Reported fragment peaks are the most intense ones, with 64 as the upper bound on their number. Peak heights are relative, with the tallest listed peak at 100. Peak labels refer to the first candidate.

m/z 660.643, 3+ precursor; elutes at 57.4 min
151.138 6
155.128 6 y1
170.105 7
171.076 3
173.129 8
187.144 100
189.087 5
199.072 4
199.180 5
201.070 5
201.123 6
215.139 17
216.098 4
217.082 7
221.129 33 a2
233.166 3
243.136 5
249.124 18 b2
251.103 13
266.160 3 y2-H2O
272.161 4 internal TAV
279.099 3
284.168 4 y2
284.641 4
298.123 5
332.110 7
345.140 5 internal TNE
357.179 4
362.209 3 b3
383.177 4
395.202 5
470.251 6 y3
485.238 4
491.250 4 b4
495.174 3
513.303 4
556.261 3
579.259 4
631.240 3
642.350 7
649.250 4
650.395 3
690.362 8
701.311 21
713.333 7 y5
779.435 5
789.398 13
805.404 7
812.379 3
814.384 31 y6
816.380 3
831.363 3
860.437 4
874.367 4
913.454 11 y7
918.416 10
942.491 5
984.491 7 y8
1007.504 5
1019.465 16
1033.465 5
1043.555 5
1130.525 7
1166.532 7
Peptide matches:
  TFLETSTDTAVTNEWEK[Label:13C(6)15N(2)] [90%]
Calculated monoisotopic mass: 1978.9251 Da
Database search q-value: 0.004
Protein match: Band 4.1-like protein 3 (EPB41L3, Q9Y2J2)
Precursor neutral mass: 1978.907 Da
Residues whose order the peaks leave open: T1-F2, T5-T9, N13-E14

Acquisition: The analysed material came from Homo sapiens. Enzyme used for proteolysis: trypsin. Tandem mass spectra were obtained on Q Exactive Plus by means of HCD fragmentation.